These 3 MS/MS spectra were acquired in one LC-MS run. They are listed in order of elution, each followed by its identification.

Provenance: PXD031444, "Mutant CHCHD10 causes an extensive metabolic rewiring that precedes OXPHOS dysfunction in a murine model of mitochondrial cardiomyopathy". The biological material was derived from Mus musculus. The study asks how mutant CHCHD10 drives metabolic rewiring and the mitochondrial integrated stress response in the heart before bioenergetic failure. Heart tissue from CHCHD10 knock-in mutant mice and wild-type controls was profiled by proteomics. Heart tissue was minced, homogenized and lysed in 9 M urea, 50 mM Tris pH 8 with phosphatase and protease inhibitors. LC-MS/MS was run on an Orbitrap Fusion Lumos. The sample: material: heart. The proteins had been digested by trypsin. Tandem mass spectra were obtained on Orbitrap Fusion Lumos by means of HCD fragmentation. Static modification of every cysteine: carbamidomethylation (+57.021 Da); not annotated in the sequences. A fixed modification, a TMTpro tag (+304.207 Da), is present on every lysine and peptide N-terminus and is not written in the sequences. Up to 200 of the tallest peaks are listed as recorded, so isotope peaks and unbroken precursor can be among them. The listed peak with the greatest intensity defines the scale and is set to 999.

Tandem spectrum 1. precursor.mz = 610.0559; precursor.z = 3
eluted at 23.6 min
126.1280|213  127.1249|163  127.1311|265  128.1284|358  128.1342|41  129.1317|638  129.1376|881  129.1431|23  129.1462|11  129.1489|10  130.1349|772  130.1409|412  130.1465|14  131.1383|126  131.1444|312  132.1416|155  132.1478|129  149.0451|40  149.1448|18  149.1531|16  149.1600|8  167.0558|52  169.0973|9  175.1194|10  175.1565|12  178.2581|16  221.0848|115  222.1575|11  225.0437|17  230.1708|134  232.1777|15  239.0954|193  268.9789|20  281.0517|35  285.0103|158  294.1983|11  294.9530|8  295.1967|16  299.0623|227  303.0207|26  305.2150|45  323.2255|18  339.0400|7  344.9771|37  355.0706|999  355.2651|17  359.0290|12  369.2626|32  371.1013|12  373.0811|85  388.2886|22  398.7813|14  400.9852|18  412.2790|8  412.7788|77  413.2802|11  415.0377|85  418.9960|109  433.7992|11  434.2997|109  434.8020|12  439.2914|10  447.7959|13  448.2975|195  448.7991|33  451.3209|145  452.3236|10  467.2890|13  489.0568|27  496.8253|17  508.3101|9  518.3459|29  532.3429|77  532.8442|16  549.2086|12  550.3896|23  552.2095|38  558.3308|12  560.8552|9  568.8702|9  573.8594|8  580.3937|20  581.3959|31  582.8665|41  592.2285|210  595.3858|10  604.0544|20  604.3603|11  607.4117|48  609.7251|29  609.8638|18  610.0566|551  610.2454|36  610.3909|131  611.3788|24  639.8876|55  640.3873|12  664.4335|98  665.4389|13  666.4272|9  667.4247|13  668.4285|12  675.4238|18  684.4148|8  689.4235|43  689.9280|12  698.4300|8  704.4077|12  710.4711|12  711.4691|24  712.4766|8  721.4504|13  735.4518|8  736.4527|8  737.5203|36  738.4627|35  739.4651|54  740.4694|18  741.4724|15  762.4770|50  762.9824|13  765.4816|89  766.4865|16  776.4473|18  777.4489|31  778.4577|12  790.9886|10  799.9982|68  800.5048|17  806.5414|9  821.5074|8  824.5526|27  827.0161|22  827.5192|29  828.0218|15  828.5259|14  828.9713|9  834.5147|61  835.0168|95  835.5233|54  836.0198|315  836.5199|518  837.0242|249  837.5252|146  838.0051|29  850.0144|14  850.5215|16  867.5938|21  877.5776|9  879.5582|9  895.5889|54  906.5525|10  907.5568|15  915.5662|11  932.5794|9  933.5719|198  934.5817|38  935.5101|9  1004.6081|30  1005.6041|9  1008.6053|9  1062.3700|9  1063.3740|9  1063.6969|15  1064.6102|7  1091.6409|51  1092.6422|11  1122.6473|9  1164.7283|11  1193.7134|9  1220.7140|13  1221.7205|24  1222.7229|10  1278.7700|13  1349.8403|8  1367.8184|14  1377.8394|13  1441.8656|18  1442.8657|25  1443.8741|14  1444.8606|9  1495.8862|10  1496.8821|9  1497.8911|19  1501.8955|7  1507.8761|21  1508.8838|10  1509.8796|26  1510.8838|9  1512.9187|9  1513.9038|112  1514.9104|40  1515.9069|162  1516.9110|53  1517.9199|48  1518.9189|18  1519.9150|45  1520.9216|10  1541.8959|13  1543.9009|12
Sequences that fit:
  KSAPATGGVK [very strong]
Error: +3.2 ppm
Bond coverage: 9 of 9
Explained peaks: 126.1280 is reporter ion, 127.1249 is reporter ion, 127.1311 is reporter ion, 128.1284 is reporter ion, 128.1342 is reporter ion, 129.1317 is reporter ion, 129.1376 is reporter ion, 129.1431 is reporter ion, 130.1349 is reporter ion, 130.1409 is reporter ion, 130.1465 is reporter ion, 131.1383 is reporter ion, 131.1444 is reporter ion, 132.1416 is reporter ion, 132.1478 is reporter ion, 305.2150 is tag ion, 369.2626 is b1(2+), 412.7788 is b2(2+), 413.2802 is b2(2+) M+1, 439.2914 is b3-H2O(2+), 448.2975 is b3(2+), 448.7991 is b3(2+) M+1, 451.3209 is y1, 452.3236 is y1 M+1, 467.2890 is y7(2+), 496.8253 is b4(2+), 532.3429 is b5(2+), 532.8442 is b5(2+) M+1, 550.3896 is y2, 573.8594 is b6-H2O(2+), 582.8665 is b6(2+), 604.0544 is p-H2O(3+), 607.4117 is y3, 610.0566 is p(3+), 610.3909 is p(3+) M+1, 639.8876 is b8(2+), 640.3873 is b8(2+) M+1, 664.4335 is y4, 665.4389 is y4 M+1, 689.4235 is b9(2+), 689.9280 is b9(2+) M+1, 737.5203 is b1, 765.4816 is y5, 766.4865 is y5 M+1, 806.5414 is b2-H2O, 824.5526 is b2, 836.5199 is y6, 837.5252 is y6 M+1, 867.5938 is a3, 877.5776 is b3-H2O, 895.5889 is b3, 915.5662 is y7-H2O, 933.5719 is y7, 934.5817 is y7 M+1, 1004.6081 is y8, 1005.6041 is y8 M+1, 1091.6409 is y9, 1092.6422 is y9 M+1, 1164.7283 is b6, 1278.7700 is b8, 1349.8403 is a9, 1377.8394 is b9

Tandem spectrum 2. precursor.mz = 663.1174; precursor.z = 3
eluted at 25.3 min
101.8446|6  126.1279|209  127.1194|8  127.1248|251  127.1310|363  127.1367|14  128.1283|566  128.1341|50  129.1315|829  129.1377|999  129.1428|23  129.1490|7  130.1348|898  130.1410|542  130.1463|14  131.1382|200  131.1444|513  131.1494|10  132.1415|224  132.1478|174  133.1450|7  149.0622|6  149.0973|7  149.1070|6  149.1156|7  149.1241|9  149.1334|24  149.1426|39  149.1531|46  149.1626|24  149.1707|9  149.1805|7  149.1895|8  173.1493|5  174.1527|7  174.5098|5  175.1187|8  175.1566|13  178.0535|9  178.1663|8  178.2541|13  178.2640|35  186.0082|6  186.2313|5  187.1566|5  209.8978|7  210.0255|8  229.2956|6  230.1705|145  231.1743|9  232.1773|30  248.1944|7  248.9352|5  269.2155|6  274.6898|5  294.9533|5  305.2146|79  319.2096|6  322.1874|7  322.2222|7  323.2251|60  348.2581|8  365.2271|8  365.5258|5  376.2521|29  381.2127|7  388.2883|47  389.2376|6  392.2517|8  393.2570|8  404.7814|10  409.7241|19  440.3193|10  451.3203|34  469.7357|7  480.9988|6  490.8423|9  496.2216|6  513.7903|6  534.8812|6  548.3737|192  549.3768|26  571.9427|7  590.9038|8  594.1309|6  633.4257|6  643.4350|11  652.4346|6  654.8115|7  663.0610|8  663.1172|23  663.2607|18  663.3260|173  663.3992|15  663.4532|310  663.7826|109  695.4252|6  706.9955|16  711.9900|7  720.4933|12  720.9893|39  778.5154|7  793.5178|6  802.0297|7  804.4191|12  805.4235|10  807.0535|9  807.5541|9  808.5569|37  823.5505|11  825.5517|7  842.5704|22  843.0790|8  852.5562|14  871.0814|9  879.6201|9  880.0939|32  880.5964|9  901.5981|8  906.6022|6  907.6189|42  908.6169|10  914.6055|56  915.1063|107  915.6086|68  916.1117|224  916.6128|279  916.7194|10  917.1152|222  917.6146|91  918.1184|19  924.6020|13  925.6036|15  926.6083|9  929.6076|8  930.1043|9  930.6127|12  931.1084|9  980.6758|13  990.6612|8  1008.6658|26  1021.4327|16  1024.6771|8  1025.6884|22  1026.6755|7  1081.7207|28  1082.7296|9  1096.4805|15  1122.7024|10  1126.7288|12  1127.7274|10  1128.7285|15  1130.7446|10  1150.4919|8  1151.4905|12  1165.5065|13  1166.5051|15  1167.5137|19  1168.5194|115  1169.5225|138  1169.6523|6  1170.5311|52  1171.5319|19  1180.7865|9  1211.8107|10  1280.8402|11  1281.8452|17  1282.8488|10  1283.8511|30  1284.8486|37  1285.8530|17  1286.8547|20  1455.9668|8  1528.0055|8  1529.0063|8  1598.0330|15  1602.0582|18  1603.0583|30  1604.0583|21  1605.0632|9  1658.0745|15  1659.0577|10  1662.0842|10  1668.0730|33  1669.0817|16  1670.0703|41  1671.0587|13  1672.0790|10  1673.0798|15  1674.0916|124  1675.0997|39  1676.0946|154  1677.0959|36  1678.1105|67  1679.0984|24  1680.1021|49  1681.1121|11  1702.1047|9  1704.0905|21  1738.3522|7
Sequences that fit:
  AKQAKPK [strong]
Error: +10.4 ppm
Bond coverage: 5 of 6
Species: Mus musculus
Explained peaks: 126.1279 is reporter ion, 127.1194 is reporter ion, 127.1248 is reporter ion, 127.1310 is reporter ion, 127.1367 is reporter ion, 128.1283 is reporter ion, 128.1341 is reporter ion, 129.1315 is reporter ion, 129.1377 is reporter ion, 129.1428 is reporter ion, 130.1348 is reporter ion, 130.1410 is reporter ion, 130.1463 is reporter ion, 131.1382 is reporter ion, 131.1444 is reporter ion, 131.1494 is reporter ion, 132.1415 is reporter ion, 132.1478 is reporter ion, 133.1450 is reporter ion, 274.6898 is y2(2+), 305.2146 is tag ion, 348.2581 is a1, 376.2521 is b1, 404.7814 is b2(2+), 451.3203 is y1, 490.8423 is y3(2+), 548.3737 is y2, 549.3768 is y2 M+1, 808.5569 is b2, 980.6758 is y3

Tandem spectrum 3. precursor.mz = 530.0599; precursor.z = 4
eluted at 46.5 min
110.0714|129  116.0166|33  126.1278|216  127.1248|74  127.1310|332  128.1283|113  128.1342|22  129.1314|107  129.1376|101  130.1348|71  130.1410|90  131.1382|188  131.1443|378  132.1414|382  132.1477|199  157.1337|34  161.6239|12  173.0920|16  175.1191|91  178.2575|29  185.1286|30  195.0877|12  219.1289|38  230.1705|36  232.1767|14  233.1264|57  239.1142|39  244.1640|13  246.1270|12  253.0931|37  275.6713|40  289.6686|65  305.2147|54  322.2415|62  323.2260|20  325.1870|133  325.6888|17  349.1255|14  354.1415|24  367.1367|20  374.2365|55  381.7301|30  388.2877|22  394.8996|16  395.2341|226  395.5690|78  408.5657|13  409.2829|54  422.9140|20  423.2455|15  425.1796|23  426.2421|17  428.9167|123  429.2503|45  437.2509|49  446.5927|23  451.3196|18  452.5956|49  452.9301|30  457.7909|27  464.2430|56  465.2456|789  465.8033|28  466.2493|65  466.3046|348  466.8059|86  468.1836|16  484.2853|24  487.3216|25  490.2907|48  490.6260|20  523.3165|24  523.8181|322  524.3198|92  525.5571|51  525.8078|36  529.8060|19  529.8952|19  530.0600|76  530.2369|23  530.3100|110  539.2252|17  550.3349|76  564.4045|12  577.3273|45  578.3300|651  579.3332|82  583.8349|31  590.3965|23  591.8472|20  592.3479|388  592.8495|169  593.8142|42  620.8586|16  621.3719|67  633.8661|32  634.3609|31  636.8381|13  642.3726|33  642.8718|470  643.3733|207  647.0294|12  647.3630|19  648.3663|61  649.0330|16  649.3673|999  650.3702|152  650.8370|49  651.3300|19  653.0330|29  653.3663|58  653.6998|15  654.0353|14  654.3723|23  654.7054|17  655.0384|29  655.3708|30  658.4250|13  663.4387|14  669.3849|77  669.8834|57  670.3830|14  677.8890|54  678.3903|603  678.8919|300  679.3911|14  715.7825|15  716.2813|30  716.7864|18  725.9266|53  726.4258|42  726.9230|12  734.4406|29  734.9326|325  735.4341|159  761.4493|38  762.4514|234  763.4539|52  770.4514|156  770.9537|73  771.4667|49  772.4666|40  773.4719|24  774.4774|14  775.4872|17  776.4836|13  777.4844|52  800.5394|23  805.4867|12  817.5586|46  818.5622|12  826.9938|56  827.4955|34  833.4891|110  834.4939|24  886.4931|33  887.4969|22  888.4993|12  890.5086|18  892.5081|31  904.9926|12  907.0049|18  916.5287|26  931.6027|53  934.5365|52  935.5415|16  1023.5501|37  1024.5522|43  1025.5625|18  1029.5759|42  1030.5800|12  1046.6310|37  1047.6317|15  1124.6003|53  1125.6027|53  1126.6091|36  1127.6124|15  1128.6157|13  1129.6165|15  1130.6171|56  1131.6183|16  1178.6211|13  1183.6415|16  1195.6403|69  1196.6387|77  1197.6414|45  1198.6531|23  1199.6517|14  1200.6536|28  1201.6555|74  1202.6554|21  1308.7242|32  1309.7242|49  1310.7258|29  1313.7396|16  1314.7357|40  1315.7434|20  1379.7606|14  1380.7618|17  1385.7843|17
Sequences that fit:
  CLALATHDNPLKR [very strong]
Error: +1.5 ppm
Bond coverage: 10 of 12
Species: Mus musculus
Explained peaks: 110.0714 is H immonium, 126.1278 is reporter ion, 127.1248 is reporter ion, 127.1310 is reporter ion, 128.1283 is reporter ion, 128.1342 is reporter ion, 129.1314 is reporter ion, 129.1376 is reporter ion, 130.1348 is reporter ion, 130.1410 is reporter ion, 131.1382 is reporter ion, 131.1443 is reporter ion, 132.1414 is reporter ion, 132.1477 is reporter ion, 157.1337 is LA-CO internal, 173.0920 is AT internal, 175.1191 is y1, 185.1286 is LA internal, 239.1142 is TH internal, 253.0931 is HD internal, 305.2147 is tag ion, 325.1870 is NPL internal, 354.1415 is THD internal, 367.1367 is HDN internal, 395.2341 is y7(3+), 395.5690 is y7(3+) M+1, 409.2829 is y4(2+), 425.1796 is ATHD internal, 428.9167 is y8(3+), 429.2503 is y8(3+) M+1, 437.2509 is a1, 452.5956 is y9(3+), 452.9301 is y9(3+) M+1, 457.7909 is y5-NH3(2+), 465.2456 is b1, 466.2493 is b1 M+1, 466.3046 is y5(2+), 466.8059 is y5(2+) M+1, 468.1836 is THDN internal, 490.2907 is y10(3+), 490.6260 is y10(3+) M+1, 523.8181 is y6(2+), 524.3198 is y6(2+) M+1, 525.5571 is p-H2O(4+), 525.8078 is p-NH3(4+), 530.0600 is p(4+), 530.3100 is p(4+) M+1, 550.3349 is a2, 578.3300 is b2, 579.3332 is b2 M+1, 583.8349 is y7-NH3(2+), 590.3965 is y2-NH3, 592.3479 is y7(2+), 592.8495 is y7(2+) M+1, 593.8142 is b8(2+), 621.3719 is a3, 633.8661 is y8-H2O(2+), 642.8718 is y8(2+), 643.3733 is y8(2+) M+1, 649.3673 is b3, 650.3702 is b3 M+1, 650.8370 is b9(2+), 669.3849 is y9-H2O(2+), 669.8834 is y9-H2O(2+) M+1, 670.3830 is y9-H2O(2+) M+2, 678.3903 is y9(2+), 678.8919 is y9(2+) M+1, 679.3911 is y9(2+) M+2, 725.9266 is y10-H2O(2+), 726.4258 is y10-H2O(2+) M+1, 726.9230 is y10-H2O(2+) M+2, 734.9326 is y10(2+), 735.4341 is y10(2+) M+1, 761.4493 is y11-H2O(2+), 762.4514 is b4, 763.4539 is b4 M+1, 770.4514 is y11(2+), 770.9537 is y11(2+) M+1, 800.5394 is y4-NH3, 817.5586 is y4, 818.5622 is y4 M+1, 826.9938 is y12(2+), 827.4955 is y12(2+) M+1, 833.4891 is b5, 834.4939 is b5 M+1, 916.5287 is b6-H2O, 931.6027 is y5, 934.5365 is b6, 935.5415 is b6 M+1, 1046.6310 is y6, 1047.6317 is y6 M+1